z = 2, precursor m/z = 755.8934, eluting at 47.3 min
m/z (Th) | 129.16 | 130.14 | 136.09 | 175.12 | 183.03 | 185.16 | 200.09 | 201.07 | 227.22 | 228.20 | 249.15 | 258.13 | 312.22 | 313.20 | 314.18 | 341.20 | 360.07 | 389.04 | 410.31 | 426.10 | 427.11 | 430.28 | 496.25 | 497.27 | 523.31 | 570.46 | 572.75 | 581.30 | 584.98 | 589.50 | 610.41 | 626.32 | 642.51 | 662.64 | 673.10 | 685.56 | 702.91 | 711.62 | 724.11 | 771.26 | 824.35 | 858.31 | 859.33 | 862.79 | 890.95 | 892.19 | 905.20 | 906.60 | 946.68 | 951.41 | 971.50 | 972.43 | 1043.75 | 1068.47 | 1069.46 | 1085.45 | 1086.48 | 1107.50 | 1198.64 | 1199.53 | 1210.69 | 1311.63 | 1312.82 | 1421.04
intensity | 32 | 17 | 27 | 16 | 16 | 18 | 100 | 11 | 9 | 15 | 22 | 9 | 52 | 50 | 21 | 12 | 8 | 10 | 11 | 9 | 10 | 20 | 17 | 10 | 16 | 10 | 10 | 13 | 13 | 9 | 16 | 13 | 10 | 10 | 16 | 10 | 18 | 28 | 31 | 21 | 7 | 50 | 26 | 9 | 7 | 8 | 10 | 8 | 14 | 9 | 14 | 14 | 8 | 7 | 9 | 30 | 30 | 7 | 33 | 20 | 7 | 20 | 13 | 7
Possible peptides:
* AQIINISWSADHR (confident, 99%)
PTMs: none
Elemental formula: C66H103N21O20
Mass error: +2.3 ppm
Intensity explained: 38%
Backbone bonds with an ion: 9 of 12
Observed mass: 1509.772 Da
Stretches of unproven order: A1-Q2, W8-A10
Matched peaks:
y1	175.12
y2	312.22
y3	427.11
y6	771.26
y7	858.31
y8	971.50
y9	1085.45
y10	1198.64
y11	1311.63
b2	200.09
b4	426.10
y9-NH3	1068.47
b2-NH3	183.03
b5-NH3	523.31
y7+i	859.33
y11+i	1312.82

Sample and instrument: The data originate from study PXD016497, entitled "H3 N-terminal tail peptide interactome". Species of origin: Xenopus laevis. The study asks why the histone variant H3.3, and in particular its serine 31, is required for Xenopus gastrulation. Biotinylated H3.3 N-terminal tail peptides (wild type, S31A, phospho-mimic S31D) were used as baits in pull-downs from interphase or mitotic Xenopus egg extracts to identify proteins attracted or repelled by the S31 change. Recorded for this sample: material: egg extract; extract: biotinylated H3.3 N-terminal tail peptide pull-down, streptavidin beads. Cleavage enzyme: trypsin. Recorded with HCD fragmentation (instrument: Orbitrap Fusion). The fragment scans are low resolution (about ±0.5 m/z).